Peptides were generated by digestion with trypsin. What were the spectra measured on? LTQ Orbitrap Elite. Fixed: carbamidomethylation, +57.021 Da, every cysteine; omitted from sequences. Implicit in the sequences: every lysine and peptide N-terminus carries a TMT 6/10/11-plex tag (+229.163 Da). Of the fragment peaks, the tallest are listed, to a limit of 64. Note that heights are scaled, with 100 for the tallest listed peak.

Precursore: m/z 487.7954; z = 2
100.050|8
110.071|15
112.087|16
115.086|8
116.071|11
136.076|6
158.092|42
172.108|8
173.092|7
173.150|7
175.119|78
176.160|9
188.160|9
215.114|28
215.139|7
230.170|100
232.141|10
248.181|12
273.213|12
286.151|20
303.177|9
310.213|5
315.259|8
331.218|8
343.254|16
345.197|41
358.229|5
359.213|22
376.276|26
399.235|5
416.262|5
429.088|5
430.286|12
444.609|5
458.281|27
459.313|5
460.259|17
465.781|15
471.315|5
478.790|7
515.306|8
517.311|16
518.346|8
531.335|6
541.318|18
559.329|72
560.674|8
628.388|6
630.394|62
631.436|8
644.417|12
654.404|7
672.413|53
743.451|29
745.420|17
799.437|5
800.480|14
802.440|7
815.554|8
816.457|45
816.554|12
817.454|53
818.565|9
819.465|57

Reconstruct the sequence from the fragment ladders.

Converting the precursor at m/z 487.7954 (2+) to neutral mass gives 973.576 Da.

Series: y; read from: C-terminus; start: water plus a proton (19.018):
y1 175.119: +156.101 = R
y2 232.141: +57.022 = G
y3 303.177: +71.036 = A
y4 416.262: +113.085 = L/I
y5 517.311: +101.049 = T
y6 630.394: +113.083 = L/I
Gap between the last y ion and the whole peptide (MH+): 344.19 = D with the terminal +229.16

b series, read from the N-terminus, starting from a proton (1.007):
b1 345.197: +344.190 = D with the terminal +229.16
b2 458.281: +113.084 = L/I
b3 559.329: +101.048 = T
b4 672.413: +113.084 = L/I
b5 743.451: +71.038 = A
Subtract the last b ion from the whole peptide (MH+, less water): 213.12 = a gap that may be G + R, or N + V (this step gives no order)

The peptide DLTLAGR is the match, with a theoretical mass of 973.576 Da. These steps cannot tell L from I.

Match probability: 0.99
Ion assignments: R-NH3 immonium = 112.09 | y1-NH3+ = 158.09 | y1+ = 175.12 | y2-NH3+ = 215.11 | internal-LT = 215.14 | whole tag = 230.17 | y2+ = 232.14 | y3-NH3+ = 286.15 | y3+ = 303.18 | b1+ = 345.20 | y4-NH3+ = 399.24 | y4+ = 416.26 | a2+ = 430.29 | b2+ = 458.28 | precursor-H2O++ = 478.79 | y5+ = 517.31 | a3+ = 531.34 | b3-H2O+ = 541.32 | b3+ = 559.33 | y6+ = 630.39 | a4+ = 644.42 | b4-H2O+ = 654.40 | b4+ = 672.41 | b5+ = 743.45